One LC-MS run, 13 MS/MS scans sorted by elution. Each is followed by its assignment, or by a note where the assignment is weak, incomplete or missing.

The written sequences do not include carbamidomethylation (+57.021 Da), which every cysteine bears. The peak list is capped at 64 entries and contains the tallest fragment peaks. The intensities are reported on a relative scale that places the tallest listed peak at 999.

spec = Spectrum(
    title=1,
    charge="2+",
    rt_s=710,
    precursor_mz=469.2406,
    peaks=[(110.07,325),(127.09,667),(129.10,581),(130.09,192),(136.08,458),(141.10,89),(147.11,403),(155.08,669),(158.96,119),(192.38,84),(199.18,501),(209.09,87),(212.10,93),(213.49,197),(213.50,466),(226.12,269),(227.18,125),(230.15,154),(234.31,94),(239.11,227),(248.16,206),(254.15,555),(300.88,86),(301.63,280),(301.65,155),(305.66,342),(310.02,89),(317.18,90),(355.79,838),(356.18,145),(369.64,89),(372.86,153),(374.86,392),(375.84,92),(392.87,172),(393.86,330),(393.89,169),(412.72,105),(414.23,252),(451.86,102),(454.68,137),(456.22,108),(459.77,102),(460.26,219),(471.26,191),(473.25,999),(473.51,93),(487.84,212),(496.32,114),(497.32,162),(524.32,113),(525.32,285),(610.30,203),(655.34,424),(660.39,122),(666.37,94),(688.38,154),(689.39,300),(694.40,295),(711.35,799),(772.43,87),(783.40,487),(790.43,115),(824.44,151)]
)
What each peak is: 147.11 = y1, 317.18 = y3, 414.23 = y4, 471.26 = y5, 655.34 = y7, 783.40 = y9, 155.08 = b2, 226.12 = b3, 129.10 = y1-H2O, 130.09 = y1-NH3, 127.09 = a2
Putative peptide: GPAGPSGPP[Oxidation]GK
Confidence: likely, 75%
Measured neutral mass: 936.467 Da

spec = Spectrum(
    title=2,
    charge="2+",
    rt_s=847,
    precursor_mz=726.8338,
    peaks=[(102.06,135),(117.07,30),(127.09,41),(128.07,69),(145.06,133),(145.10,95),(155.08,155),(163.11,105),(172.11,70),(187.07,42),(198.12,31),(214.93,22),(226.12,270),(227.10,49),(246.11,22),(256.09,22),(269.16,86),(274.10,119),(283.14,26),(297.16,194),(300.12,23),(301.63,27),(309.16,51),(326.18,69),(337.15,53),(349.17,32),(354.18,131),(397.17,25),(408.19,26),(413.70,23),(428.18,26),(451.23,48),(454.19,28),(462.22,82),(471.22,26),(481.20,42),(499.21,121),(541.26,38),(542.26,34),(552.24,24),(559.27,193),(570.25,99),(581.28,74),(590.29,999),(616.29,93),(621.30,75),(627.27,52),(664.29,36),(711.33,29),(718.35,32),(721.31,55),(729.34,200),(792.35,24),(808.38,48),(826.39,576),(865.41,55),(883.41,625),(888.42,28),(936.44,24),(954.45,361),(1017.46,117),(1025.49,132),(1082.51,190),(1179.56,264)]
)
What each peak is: none
Putative peptide: unknown
Measured neutral mass: 1451.653 Da

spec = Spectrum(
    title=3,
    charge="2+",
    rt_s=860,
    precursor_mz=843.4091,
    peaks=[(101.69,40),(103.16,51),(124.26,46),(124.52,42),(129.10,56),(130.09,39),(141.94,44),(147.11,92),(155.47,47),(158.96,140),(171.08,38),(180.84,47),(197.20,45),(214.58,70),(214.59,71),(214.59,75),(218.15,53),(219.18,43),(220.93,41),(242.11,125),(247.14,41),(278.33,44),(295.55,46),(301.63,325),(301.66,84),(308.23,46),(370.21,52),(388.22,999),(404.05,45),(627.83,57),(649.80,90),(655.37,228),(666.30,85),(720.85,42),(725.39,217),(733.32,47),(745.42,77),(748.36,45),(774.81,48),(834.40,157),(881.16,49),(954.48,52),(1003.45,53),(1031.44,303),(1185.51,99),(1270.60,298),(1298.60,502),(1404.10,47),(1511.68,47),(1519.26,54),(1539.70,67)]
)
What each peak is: 147.11 = y1, 218.15 = y2, 388.22 = y4, 655.37 = y7, 954.48 = y10, 627.83 = y13++, 720.85 = y15++, 1031.44 = b11, 1185.51 = b13, 1298.60 = b14, 649.80 = b14++, 1539.70 = b17, 129.10 = y1-H2O, 130.09 = y1-NH3, 370.21 = y4-H2O, 1270.60 = a14, 834.40 = prec-H2O++, 171.08 = P[Oxidation]G internal, 242.11 = P[Oxidation]GA internal
Putative peptide: GSTGESGRP[Oxidation]GEPGLP[Oxidation]GAK
Confidence: possible, 40%
Measured neutral mass: 1684.804 Da

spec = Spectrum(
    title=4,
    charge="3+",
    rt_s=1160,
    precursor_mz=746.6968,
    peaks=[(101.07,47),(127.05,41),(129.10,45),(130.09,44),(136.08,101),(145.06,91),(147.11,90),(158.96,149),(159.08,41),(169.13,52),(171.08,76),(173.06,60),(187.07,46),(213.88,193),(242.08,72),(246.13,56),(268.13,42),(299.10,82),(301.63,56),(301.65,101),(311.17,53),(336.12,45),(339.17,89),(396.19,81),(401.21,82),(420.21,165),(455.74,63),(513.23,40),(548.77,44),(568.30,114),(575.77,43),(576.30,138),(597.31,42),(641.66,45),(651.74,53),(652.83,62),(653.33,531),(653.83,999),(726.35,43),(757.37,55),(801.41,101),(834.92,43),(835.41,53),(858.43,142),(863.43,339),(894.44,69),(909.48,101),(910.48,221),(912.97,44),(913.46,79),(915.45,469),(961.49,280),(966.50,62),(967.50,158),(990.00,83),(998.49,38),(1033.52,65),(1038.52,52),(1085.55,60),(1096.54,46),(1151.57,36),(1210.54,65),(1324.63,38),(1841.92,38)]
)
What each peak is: 147.11 = y1, 420.21 = y4, 576.30 = y6, 801.41 = y8, 401.21 = y8++, 858.43 = y9, 915.45 = y10, 1085.55 = y12, 834.92 = y17++, 863.43 = y18++, 912.97 = y19++, 961.49 = y20++, 990.00 = y21++, 1033.52 = y22++, 173.06 = b2, 513.23 = b6, 726.35 = b8, 1210.54 = b13, 129.10 = y1-H2O, 130.09 = y1-NH3, 242.08 = b3-H2O, 299.10 = b4-H2O, 145.06 = a2, 311.17 = GPVG internal, 101.07 = immonium Q, 835.41 = y17++ isotope, 913.46 = y19++ isotope
Putative peptide: GDSGPVGRP[Oxidation]GEQGIGGPQGVSGEK
Confidence: likely, 70%
Measured neutral mass: 2237.069 Da

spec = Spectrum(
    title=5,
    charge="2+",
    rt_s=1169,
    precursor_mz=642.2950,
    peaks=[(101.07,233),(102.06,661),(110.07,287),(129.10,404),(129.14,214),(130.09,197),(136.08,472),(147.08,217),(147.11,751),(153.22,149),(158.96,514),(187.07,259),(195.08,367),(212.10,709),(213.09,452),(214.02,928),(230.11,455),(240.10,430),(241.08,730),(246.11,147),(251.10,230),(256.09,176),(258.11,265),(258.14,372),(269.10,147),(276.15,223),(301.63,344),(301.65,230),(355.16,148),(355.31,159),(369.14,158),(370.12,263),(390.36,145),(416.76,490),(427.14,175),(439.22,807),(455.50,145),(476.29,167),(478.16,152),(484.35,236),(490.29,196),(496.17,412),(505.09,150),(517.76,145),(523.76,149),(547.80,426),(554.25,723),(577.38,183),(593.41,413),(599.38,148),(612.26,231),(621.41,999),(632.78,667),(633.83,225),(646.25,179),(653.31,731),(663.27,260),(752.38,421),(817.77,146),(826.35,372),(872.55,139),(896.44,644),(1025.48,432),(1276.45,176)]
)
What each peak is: 147.11 = y1, 276.15 = y2, 439.22 = y3, 554.25 = y4, 653.31 = y5, 752.38 = y6, 896.44 = y8, 1025.48 = y9, 258.11 = b2, 129.10 = y1-H2O, 130.09 = y1-NH3, 258.14 = y2-H2O, 240.10 = b2-H2O, 241.08 = b2-NH3, 369.14 = b3-H2O, 370.12 = b3-NH3, 427.14 = b4-NH3, 612.26 = b6-H2O, 826.35 = b8-H2O, 101.07 = a1, 230.11 = a2, 632.78 = prec-H2O++, 187.07 = EG internal, 102.06 = immonium E, 136.08 = immonium Y
Putative peptide: QEEGSVVDYEK picked at isotope +1
Confidence: confident, 99%
Elemental formula: C54H83N13O23
Bonds covered: 8 of 10
Measured neutral mass: 1282.575 Da (M+1 peak)
Residues whose order the peaks leave open: Q1-E2, G4-S5

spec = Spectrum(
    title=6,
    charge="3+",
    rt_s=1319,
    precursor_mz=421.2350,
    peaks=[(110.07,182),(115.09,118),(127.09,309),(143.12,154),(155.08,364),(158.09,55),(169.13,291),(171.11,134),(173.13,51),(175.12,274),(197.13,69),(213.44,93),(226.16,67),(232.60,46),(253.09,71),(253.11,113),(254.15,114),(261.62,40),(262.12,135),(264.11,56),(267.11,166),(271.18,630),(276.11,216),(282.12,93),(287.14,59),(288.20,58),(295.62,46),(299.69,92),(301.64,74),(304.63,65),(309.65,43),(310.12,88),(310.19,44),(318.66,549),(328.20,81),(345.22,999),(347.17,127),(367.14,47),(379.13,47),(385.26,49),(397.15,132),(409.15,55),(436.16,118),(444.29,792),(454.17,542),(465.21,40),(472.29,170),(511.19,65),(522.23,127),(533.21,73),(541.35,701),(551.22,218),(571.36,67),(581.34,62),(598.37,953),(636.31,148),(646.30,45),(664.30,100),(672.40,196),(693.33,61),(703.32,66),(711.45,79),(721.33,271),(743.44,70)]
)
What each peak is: 175.12 = y1, 288.20 = y2, 345.22 = y3, 444.29 = y4, 541.35 = y5, 271.18 = y5++, 598.37 = y6, 299.69 = y6++, 711.45 = y7, 282.12 = b3, 397.15 = b4, 454.17 = b5, 551.22 = b6, 276.11 = b6++, 664.30 = b7, 721.33 = b8, 158.09 = y1-NH3, 328.20 = y3-NH3, 581.34 = y6-NH3, 264.11 = b3-H2O, 379.13 = b4-H2O, 436.16 = b5-H2O, 533.21 = b6-H2O, 267.11 = b6-H2O++, 646.30 = b7-H2O, 703.32 = b8-H2O, 636.31 = a7, 693.33 = a8, 127.09 = GP-CO internal, 143.12 = IG-CO internal, 155.08 = GP internal, 169.13 = PV-CO internal, 171.11 = IG internal, 197.13 = PV internal, 253.09 = HN[Deamidated] internal, 254.15 = GPV internal, 310.12 = GHN[Deamidated] internal, 367.14 = GHN[Deamidated]G internal, 110.07 = immonium H
Putative peptide: SGHN[Deamidated]GPIGPVGLR
Confidence: probable, 90%
Elemental formula: C54H88N18O17
Precursor error: +20.3 ppm
Bonds covered: 10 of 12
Measured neutral mass: 1260.683 Da
Residues whose order the peaks leave open: S1-H3

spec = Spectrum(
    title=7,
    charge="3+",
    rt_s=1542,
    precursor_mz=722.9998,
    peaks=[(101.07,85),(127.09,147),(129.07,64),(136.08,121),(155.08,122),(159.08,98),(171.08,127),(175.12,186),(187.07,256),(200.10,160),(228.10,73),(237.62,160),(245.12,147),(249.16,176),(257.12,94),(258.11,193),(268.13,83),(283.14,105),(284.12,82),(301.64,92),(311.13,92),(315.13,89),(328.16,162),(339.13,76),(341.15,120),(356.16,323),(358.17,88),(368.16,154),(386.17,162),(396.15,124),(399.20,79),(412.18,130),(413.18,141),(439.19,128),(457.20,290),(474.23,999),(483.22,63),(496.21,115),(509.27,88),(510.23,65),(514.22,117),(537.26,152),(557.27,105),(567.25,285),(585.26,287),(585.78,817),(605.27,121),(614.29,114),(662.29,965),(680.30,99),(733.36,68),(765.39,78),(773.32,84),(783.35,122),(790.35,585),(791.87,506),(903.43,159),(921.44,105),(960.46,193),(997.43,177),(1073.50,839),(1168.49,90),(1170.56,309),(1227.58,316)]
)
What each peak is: 175.12 = y1, 474.23 = y4, 237.62 = y4++, 605.27 = y5, 662.29 = y6, 790.35 = y7, 903.43 = y8, 960.46 = y9, 1073.50 = y10, 537.26 = y10++, 1170.56 = y11, 585.78 = y11++, 1227.58 = y12, 614.29 = y12++, 791.87 = y16++, 187.07 = b2, 258.11 = b3, 315.13 = b4, 386.17 = b5, 457.20 = b6, 514.22 = b7, 585.26 = b8, 997.43 = b13, 773.32 = y7-NH3, 783.35 = y16-NH3++, 368.16 = b5-H2O, 439.19 = b6-H2O, 496.21 = b7-H2O, 567.25 = b8-H2O, 680.30 = b9-H2O, 159.08 = a2, 358.17 = a5, 557.27 = a8, 127.09 = GP-CO internal, 129.07 = AG internal, 155.08 = GP internal, 171.08 = P[Oxidation]G internal, 200.10 = AGA internal, 228.10 = P[Oxidation]GG internal, 257.12 = GAAG internal, 268.13 = GPP[Oxidation] internal, 283.14 = QGP internal, 356.16 = P[Oxidation]GGQ internal, 413.18 = P[Oxidation]GGQG internal, 509.27 = PP[Oxidation]GLQ internal, 510.23 = P[Oxidation]GGQGP internal, 101.07 = immonium Q
Putative peptide: GEAGAAGAP[Oxidation]GGQGPP[Oxidation]GLQGMP[Oxidation]GER
Confidence: likely, 75%
Measured neutral mass: 2165.978 Da

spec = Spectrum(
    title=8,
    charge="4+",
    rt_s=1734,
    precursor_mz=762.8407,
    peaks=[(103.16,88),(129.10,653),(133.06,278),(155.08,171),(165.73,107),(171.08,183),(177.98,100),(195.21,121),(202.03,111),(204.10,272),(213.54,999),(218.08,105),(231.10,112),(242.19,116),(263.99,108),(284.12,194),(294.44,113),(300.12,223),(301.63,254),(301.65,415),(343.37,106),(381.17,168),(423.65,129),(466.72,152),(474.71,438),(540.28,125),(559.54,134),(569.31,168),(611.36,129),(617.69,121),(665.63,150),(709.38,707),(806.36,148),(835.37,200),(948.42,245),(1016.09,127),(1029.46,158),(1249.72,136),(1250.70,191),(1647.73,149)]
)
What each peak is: 835.37 = y9, 948.42 = y10, 474.71 = y10++, 806.36 = y17++, 155.08 = b2
Putative peptide: GPP[Oxidation]GPSGSP[Oxidation]GPQGFQGPPGEPGEP[Oxidation]GSSGAM[Oxidation]GPR
Confidence: unlikely, 25%
Measured neutral mass: 3047.334 Da

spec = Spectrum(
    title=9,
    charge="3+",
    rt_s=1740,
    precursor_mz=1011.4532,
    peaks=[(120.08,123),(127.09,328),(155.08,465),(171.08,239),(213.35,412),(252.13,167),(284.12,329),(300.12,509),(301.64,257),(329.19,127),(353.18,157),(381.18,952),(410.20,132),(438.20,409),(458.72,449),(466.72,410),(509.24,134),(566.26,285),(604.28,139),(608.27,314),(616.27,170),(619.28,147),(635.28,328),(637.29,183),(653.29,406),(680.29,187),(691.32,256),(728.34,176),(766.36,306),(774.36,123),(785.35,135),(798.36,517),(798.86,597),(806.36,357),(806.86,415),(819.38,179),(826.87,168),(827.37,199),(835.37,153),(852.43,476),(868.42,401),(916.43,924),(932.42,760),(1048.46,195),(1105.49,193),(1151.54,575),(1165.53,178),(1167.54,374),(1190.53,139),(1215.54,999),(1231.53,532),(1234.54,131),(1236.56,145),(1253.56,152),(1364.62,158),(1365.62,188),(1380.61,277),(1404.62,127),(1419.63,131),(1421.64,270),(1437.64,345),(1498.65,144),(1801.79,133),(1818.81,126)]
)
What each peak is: 329.19 = y3, 604.28 = y6, 691.32 = y7, 819.38 = y9, 932.42 = y10, 466.72 = y10++, 1215.54 = y13, 608.27 = y13++, 1498.65 = y16, 798.36 = y17++, 826.87 = y18++, 1190.53 = y25++, 155.08 = b2, 509.24 = b6, 566.26 = b7, 653.29 = b8, 1048.46 = b12, 1105.49 = b13, 1380.61 = b15, 1437.64 = b16, 868.42 = y10-CH4SO, 1151.54 = y13-CH4SO, 766.36 = y17-CH4SO++, 1253.56 = y27-H2O++, 635.28 = b8-H2O, 1234.54 = b14-H2O, 1419.63 = b16-H2O, 127.09 = a2, 252.13 = GPP internal, 284.12 = PGE internal, 300.12 = GEP[Oxidation] internal, 381.18 = PPGE internal, 438.20 = PGEPG internal, 120.08 = immonium F, 798.86 = y17++ isotope, 827.37 = y18++ isotope
Putative peptide: GPP[Oxidation]GPSGSP[Oxidation]GPQGFQGPPGEPGEP[Oxidation]GASGAM[Oxidation]GPR
Confidence: possible, 55%
Lower-ranked matches: GPPGP[Oxidation]SGSP[Oxidation]GPQGFQGPPGEPGEP[Oxidation]GASGAM[Oxidation]GPR [unlikely, 5%]; GPPGP[Oxidation]SGSP[Oxidation]GPQGFQGPPGEP[Oxidation]GEPGASGAM[Oxidation]GPR [unlikely, 5%]; GP[Oxidation]PGPSGSP[Oxidation]GPQGFQGPPGEPGEP[Oxidation]GASGAM[Oxidation]GPR [unlikely, 5%]
Measured neutral mass: 3031.338 Da

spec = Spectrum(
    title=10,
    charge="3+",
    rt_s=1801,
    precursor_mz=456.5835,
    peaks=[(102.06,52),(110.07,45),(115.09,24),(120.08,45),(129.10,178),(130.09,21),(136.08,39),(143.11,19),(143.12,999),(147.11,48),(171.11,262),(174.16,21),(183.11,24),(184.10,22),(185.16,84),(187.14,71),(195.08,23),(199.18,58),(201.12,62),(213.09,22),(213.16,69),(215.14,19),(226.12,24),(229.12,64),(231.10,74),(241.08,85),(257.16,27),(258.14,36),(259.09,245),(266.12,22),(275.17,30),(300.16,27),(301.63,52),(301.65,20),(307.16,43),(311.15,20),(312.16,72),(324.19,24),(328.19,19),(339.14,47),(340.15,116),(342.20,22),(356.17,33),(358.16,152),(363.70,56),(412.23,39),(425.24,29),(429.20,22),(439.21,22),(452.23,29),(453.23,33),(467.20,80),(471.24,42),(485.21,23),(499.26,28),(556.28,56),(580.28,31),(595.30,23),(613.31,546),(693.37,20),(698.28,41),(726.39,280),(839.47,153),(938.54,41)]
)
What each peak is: 147.11 = y1, 275.17 = y2, 412.23 = y3, 499.26 = y4, 556.28 = y5, 613.31 = y6, 307.16 = y6++, 726.39 = y7, 363.70 = y7++, 839.47 = y8, 938.54 = y9, 171.11 = b2, 300.16 = b3, 429.20 = b4, 129.10 = y1-H2O, 130.09 = y1-NH3, 257.16 = y2-H2O, 258.14 = y2-NH3, 595.30 = y6-H2O, 143.12 = a2, 185.16 = VL-CO internal, 201.12 = EV-CO internal, 213.16 = VL internal, 229.12 = EV internal, 231.10 = EE-CO internal, 241.08 = EE-H2O internal, 259.09 = EE internal, 266.12 = HQ internal, 324.19 = EVL-H2O internal, 339.14 = GGSH internal, 340.15 = EEV-H2O internal, 342.20 = EVL internal, 358.16 = EEV internal, 471.24 = IEEV internal, 102.06 = immonium E, 110.07 = immonium H
Putative peptide: GIEEVLIGGSHQK picked at isotope +1
Confidence: confident, 99%
Elemental formula: C59H99N17O20
Bonds covered: 11 of 12
Measured neutral mass: 1366.729 Da (M+1 peak)
Residues whose order the peaks leave open: G1-I2

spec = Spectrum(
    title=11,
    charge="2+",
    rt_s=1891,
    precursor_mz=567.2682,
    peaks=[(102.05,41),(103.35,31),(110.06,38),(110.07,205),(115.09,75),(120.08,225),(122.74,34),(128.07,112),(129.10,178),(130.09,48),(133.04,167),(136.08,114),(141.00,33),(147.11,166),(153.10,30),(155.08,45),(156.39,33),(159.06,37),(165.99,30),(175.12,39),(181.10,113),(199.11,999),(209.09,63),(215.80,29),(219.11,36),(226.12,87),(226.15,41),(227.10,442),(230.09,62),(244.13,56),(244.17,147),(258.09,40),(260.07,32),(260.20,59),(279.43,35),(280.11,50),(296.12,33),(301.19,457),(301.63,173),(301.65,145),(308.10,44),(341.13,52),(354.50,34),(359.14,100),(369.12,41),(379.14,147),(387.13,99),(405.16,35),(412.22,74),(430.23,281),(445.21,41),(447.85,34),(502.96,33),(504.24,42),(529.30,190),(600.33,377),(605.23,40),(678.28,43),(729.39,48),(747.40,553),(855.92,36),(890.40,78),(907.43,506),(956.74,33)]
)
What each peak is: 147.11 = y1, 244.17 = y2, 301.19 = y3, 430.23 = y4, 529.30 = y5, 600.33 = y6, 747.40 = y7, 907.43 = y8, 227.10 = b2, 387.13 = b3, 605.23 = b5, 129.10 = y1-H2O, 130.09 = y1-NH3, 226.15 = y2-H2O, 412.22 = y4-H2O, 729.39 = y7-H2O, 890.40 = y8-NH3, 445.21 = y8-H2O++, 209.09 = b2-H2O, 369.12 = b3-H2O, 128.07 = a1, 199.11 = a2, 359.14 = a3, 155.08 = GP internal, 219.11 = FA internal, 280.11 = CF-CO internal, 308.10 = CF internal, 379.14 = ACF internal, 102.05 = immonium E, 120.08 = immonium F, 133.04 = immonium C(cam)
Putative peptide: [Delta:H(2)C(2)]-EACFAVEGPK
Confidence: probable, 85%
Precursor error: -0.4 ppm
Bonds covered: 8 of 9
Measured neutral mass: 1132.522 Da
Residues whose order the peaks leave open: E1-A2

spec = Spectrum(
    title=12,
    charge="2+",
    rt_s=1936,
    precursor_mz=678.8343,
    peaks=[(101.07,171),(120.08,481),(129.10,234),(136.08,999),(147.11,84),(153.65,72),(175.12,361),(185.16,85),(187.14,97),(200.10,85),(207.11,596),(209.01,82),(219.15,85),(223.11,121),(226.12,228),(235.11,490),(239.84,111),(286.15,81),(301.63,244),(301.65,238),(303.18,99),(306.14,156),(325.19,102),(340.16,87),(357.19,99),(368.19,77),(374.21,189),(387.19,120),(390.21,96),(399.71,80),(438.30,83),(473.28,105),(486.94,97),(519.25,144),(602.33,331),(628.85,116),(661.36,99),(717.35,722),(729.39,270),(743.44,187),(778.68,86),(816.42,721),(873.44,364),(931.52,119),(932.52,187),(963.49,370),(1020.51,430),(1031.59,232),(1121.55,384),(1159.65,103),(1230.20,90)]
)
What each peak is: 175.12 = y1, 303.18 = y2, 374.21 = y3, 473.28 = y4, 602.33 = y5, 717.35 = y6, 816.42 = y7, 963.49 = y8, 1020.51 = y9, 1121.55 = y10, 235.11 = b2, 286.15 = y2-NH3, 357.19 = y3-NH3, 399.71 = y7-H2O++, 207.11 = a2, 200.10 = AQ internal, 306.14 = TGF internal, 101.07 = immonium Q, 120.08 = immonium F, 136.08 = immonium Y
Putative peptide: YATGFVDEVAQR picked at isotope +1
Confidence: confident, 99%
Elemental formula: C60H90N16O20
Bonds covered: 10 of 11
Measured neutral mass: 1355.654 Da (M+1 peak)
Residues whose order the peaks leave open: Y1-A2

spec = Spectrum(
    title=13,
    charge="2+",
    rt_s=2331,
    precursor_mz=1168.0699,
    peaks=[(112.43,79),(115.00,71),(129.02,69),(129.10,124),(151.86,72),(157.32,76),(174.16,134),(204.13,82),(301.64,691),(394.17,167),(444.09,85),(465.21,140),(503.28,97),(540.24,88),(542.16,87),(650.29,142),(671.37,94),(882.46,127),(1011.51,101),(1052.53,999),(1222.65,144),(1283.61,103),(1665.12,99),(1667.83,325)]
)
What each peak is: 204.13 = y2, 503.28 = y5, 671.37 = y7, 882.46 = y10, 1052.53 = y12, 1222.65 = y14, 1667.83 = y18, 540.24 = b6, 1283.61 = b14, 129.10 = y1-H2O, 650.29 = b8-H2O
Putative peptide: GEQGPAGAP[Oxidation]GFQGLP[Oxidation]GPGGPAGELGK
Confidence: unlikely, 35%
Measured neutral mass: 2334.125 Da

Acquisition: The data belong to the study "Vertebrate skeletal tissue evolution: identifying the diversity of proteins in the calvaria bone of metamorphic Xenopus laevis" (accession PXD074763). Sample origin: Xenopus laevis. The study characterises the protein composition of calvaria (frontoparietal) bone from metamorphic Xenopus laevis tadpoles, to compare variation between sister proteins produced by gene duplication. Bone matrix proteins were extracted sequentially with guanidine (E1) and then EDTA (E2) and analysed by shotgun proteomics. Sample details: material: calvaria bone (frontoparietal); time: stage NF60 (metamorphic tadpole). Digestion enzyme: trypsin. The spectra come from Q Exactive HF-X, and fragmentation was by HCD.